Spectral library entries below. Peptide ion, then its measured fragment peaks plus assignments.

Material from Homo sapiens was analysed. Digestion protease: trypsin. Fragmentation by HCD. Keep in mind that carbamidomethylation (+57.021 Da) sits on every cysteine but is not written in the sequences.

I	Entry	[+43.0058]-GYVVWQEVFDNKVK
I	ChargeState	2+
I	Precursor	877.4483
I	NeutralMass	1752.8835
#Mass | norm. int. | annotation
129.102 | 156 | y1-H2O
130.086 | 52 | y1-NH3
136.076 | 590 | Y immonium
147.113 | 94 | y1
157.096 | 50 | 
159.092 | 112 | W immonium
221.092 | 43 | 
226.118 | 202 | 
236.102 | 77 | a2
243.146 | 47 | internal-NK
246.182 | 43 | y2
258.108 | 42 | internal-QE
264.098 | 962 | b2
286.155 | 57 | internal-VW
315.146 | 44 | internal-WQ
320.160 | 52 | 
323.137 | 42 | 
335.171 | 229 | a3
363.166 | 999 | b3
374.277 | 38 | y3
444.188 | 56 | internal-WQE
462.234 | 229 | b4
488.318 | 141 | y4
533.295 | 59 | 
543.257 | 49 | internal-VWQE
603.348 | 61 | y5
604.319 | 48 | 
750.408 | 114 | y6
849.482 | 91 | y7
960.506 | 42 | y8-H2O
978.526 | 105 | y8
1089.563 | 120 | y9-NH3
1104.577 | 42 | 
1106.588 | 90 | y9
1146.560 | 45 | 
1191.615 | 100 | 
1292.669 | 182 | y10
1294.682 | 50 | 
1304.697 | 84 | 
1391.731 | 91 | y11
$$$$
Reliability: 0.99

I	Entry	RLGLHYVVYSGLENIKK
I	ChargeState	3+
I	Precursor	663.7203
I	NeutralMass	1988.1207
#Mass | norm. int. | annotation
110.073 | 191 | H immonium
119.050 | 51 | 
129.104 | 137 | y1-H2O
136.077 | 828 | Y immonium
147.114 | 44 | y1
235.146 | 312 | internal-YV-CO
244.095 | 37 | internal-EN
263.141 | 83 | internal-YV
275.187 | 157 | 
275.211 | 50 | y2
289.185 | 733 | b5²⁺
327.218 | 33 | b3
356.719 | 167 | 
357.179 | 32 | internal-LEN
370.717 | 936 | b6²⁺
406.254 | 302 | 
412.307 | 144 | a4
420.252 | 552 | b7²⁺
440.302 | 409 | b4
455.788 | 64 | 
469.786 | 202 | b8²⁺
501.232 | 36 | 
502.338 | 101 | y4
549.368 | 130 | a5
577.362 | 999 | b5
597.295 | 54 | 
614.329 | 87 | 
631.385 | 66 | y5
712.432 | 72 | a6
740.427 | 209 | b6
777.386 | 42 | 
801.492 | 146 | y7
811.503 | 81 | a7
839.497 | 154 | b7
888.524 | 279 | y8
910.571 | 78 | a8
938.563 | 143 | b8
1051.589 | 325 | y9
1150.658 | 198 | y10
1249.731 | 40 | y11
$$$$
Reliability: 0.99